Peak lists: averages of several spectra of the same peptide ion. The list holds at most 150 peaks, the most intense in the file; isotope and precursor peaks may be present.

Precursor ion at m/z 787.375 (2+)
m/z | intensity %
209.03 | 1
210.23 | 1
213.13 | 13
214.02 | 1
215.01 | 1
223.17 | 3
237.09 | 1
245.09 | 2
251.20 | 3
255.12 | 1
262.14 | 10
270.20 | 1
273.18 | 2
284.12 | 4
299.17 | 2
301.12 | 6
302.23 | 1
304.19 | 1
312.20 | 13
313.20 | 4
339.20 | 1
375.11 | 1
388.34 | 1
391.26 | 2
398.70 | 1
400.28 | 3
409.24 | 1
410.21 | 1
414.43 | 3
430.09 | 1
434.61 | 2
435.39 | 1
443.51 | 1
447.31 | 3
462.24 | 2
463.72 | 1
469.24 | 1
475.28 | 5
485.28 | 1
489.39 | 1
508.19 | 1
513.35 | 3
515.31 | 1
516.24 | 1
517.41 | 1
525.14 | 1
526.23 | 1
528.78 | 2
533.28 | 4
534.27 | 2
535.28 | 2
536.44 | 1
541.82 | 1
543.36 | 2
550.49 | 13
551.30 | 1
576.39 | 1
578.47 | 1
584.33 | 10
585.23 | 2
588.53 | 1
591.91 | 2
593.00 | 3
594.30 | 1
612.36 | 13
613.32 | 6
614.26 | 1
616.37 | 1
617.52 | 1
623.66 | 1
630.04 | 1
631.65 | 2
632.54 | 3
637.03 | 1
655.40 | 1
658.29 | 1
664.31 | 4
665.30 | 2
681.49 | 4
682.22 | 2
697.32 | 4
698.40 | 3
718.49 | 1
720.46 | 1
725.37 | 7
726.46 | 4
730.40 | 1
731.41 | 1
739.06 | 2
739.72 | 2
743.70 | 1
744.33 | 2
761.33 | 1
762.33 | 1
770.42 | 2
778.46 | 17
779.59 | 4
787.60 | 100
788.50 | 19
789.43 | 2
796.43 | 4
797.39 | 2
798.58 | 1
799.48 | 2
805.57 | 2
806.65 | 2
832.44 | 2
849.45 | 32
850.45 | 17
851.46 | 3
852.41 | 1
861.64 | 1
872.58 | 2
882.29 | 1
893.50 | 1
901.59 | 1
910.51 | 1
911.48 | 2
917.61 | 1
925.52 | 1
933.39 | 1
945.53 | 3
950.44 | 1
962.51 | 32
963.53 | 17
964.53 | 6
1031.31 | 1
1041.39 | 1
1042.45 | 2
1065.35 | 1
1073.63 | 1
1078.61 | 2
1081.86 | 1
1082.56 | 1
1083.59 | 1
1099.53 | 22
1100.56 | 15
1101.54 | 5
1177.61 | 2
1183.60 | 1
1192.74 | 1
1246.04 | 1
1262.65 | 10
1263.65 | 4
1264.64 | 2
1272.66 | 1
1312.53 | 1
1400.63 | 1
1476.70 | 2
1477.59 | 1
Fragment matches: {"213.13": "b2", "262.14": "y2", "284.12": "a3", "312.20": "b3", "391.26": "y3", "447.31": "a4", "462.24": "y4", "475.28": "b4", "515.31": "y5-H2O", "533.28": "y5", "534.27": "y5 M+1", "550.49": "y10++", "584.33": "a5", "594.30": "b5-H2O", "612.36": "b5", "613.32": "b5 M+1", "664.31": "y6", "681.49": "y12++", "697.32": "a6", "725.37": "b6", "726.46": "b6 M+1", "761.33": "y7-NH3", "796.43": "b7", "797.39": "b7 M+1", "832.44": "y8-NH3", "849.45": "y8", "850.45": "y8 M+1", "893.50": "b8-NH3", "910.51": "b8", "945.53": "y9-NH3", "962.51": "y9", "963.53": "y9 M+1", "1082.56": "y10-NH3", "1083.59": "y10-NH3 M+1", "1099.53": "y10", "1100.56": "y10 M+1", "1183.60": "b11", "1262.65": "y11", "1263.65": "y11 M+1", "1476.70": "y13", "1477.59": "y13 M+1"}
Candidates, best first: {"PDVYHLANMAAESR": "very strong"}
Mods: none | Calculated monoisotopic mass: 1572.7355 Da | Intensity explained: 49% | Protein match: Isoaspartyl dipeptidase (iadA, P39377) | Protein positions: 173-186 | Protein's organism: Escherichia coli

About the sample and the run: Origin (species): Escherichia coli. Fragmented by HCD. Fragments were measured at unit resolution, so match them within 0.5 m/z.